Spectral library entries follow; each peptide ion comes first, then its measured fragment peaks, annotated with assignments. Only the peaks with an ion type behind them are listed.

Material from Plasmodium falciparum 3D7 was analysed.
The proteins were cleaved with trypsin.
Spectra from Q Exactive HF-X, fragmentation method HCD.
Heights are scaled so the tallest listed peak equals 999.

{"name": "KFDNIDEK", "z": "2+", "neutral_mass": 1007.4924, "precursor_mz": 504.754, "moz": [84.045, 84.082, 86.097, 129.103, 130.087, 147.113, 258.145, 276.156, 391.190, 618.318, 733.344, 862.411, 880.406], "height": [55, 970, 170, 999, 184, 324, 443, 289, 91, 99, 273, 40, 188], "annotation": ["imm(E-H2O)", "imm(K-NH3)", "imm(L/I)", "y1-H2O", "y1-NH3", "y1", "y2-H2O", "y2", "b3", "b5", "b6", "b7", "y7"]}
Est. probability: 0.99

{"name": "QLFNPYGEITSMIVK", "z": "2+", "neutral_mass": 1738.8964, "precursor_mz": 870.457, "moz": [120.081, 129.103, 130.087, 147.113, 214.156, 224.140, 242.150, 246.182, 262.119, 359.266, 371.209, 372.190, 389.220, 447.187, 485.253, 486.235, 490.310, 503.259, 560.272, 577.336, 583.289, 661.324, 678.386, 791.479, 861.941, 920.514, 977.538, 1140.602, 1219.633, 1237.654, 1351.702, 1498.767], "height": [733, 153, 162, 250, 865, 244, 623, 198, 375, 90, 110, 151, 434, 127, 200, 197, 76, 116, 119, 120, 45, 59, 228, 173, 77, 99, 499, 255, 75, 999, 269, 264], "annotation": ["imm(F)", "y1-H2O", "y1-NH3", "y1", "a2", "b2-H2O", "b2", "y2", "int FN", "y3", "b3-H2O", "b3-NH3", "b3", "int PYGE", "b4-H2O", "b4-NH3", "y4", "b4", "int PYGEI", "y5", "b5-NH3", "int PYGEIT", "y6", "y7", "parent-NH3++", "y8", "y9", "y10", "y11-H2O", "y11", "y12", "y13"]}
Est. probability: 0.99

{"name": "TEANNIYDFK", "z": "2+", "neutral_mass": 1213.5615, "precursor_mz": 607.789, "moz": [84.045, 84.082, 86.097, 120.081, 129.103, 203.104, 231.098, 294.183, 300.129, 302.134, 409.207, 413.216, 572.274, 685.344, 799.395, 896.403, 913.435, 967.459, 984.487], "height": [259, 529, 999, 602, 824, 809, 719, 344, 93, 164, 142, 62, 235, 98, 110, 76, 120, 57, 307], "annotation": ["imm(E-H2O)", "imm(K-NH3)", "imm(L/I)", "imm(F)", "y1-H2O", "a2", "b2", "y2", "int ANN", "b3", "y3", "int ANNI", "y4", "y5", "y6", "y7-NH3", "y7", "y8-NH3", "y8"]}
Est. probability: 0.99

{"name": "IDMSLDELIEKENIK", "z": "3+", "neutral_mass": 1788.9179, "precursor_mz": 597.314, "moz": [129.103, 147.113, 201.124, 219.080, 229.119, 245.079, 316.099, 316.152, 334.109, 358.165, 374.243, 429.185, 445.197, 447.190, 485.277, 503.285, 615.836, 631.381, 672.376, 715.896, 742.413, 760.424, 838.928, 839.436, 873.506, 986.585, 1115.644, 1230.664, 1343.749, 1430.776], "height": [459, 465, 986, 515, 999, 220, 259, 173, 235, 257, 155, 121, 134, 97, 142, 220, 229, 375, 180, 264, 123, 531, 148, 243, 724, 355, 270, 377, 114, 148], "annotation": ["y1-H2O", "y1", "a2", "int MS", "b2", "int DE", "int DMS-H2O", "int SLD", "int DMS", "int LDE", "y3", "b4-H2O", "int SLDE", "b4", "y4-H2O", "y4", "y10++", "y5", "y11++", "y12++", "y6-H2O", "y6", "y14++", "y14++ 13C", "y7", "y8", "y9", "y10", "y11", "y12"]}
Est. probability: 0.99